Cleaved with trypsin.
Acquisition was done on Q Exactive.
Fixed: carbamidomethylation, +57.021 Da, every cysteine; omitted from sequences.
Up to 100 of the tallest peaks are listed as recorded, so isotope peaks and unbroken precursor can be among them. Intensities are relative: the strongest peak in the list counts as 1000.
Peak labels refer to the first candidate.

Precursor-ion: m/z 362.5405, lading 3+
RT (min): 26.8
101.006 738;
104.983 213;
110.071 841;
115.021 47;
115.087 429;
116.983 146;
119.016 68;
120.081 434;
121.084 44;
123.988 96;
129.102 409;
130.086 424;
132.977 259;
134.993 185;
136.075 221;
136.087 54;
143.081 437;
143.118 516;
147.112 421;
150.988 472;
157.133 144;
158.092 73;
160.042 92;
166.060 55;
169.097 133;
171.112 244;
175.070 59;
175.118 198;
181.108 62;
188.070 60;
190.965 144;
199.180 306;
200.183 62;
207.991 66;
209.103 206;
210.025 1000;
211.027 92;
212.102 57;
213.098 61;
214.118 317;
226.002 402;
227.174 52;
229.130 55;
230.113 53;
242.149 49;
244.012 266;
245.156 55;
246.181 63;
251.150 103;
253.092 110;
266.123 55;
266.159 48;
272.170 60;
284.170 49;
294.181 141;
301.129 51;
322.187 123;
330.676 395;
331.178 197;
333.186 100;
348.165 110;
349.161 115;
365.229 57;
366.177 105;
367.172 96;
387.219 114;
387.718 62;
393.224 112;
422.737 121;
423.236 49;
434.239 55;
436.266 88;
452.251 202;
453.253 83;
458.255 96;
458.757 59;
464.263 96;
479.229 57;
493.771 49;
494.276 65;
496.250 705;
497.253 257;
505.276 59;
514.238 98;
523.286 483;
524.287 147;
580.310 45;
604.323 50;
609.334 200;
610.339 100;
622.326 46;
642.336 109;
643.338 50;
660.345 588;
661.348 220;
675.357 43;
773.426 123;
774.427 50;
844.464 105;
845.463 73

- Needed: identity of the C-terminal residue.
  Residue: lysine (K).

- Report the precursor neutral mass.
  Result 1084.600 Da; calc: (m/z − 1.00728) × 3.

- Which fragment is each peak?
  110.071 Imm-H | 120.081 Imm-F | 121.084 Imm-F+i | 129.102 y1-18 | 130.086 y1-17 | 143.118 a2 | 147.112 y1 | 171.112 b2 | 212.102 internal-AGT-18 | 214.118 internal-AAA | 230.113 internal-AGT | 242.149 b3 | 266.123 internal-HAG | 294.181 y2 | 322.187 internal-AIH | 330.676 y6^2 | 331.178 y6^2+i | 367.172 internal-HAGT | 387.219 y7^2 | 387.718 y7^2+i | 393.224 internal-AAIH | 422.737 y8^2 | 423.236 y8^2+i | 434.239 y4-18 | 452.251 y4 | 453.253 y4+i | 458.255 y9^2 | 458.757 y9^2+i | 493.771 y10^2 | 505.276 y5-18 | 523.286 y5 | 524.287 y5+i | 642.336 y6-18 | 643.338 y6-18+i | 660.345 y6 | 661.348 y6+i | 773.426 y7 | 774.427 y7+i | 844.464 y8 | 845.463 y8+i

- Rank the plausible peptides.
  VAAAIHAGTFK, 0.99

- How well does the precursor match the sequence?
  The expected m/z is 362.5416, making the error -3.0 ppm.

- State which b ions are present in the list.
  b2 and b3.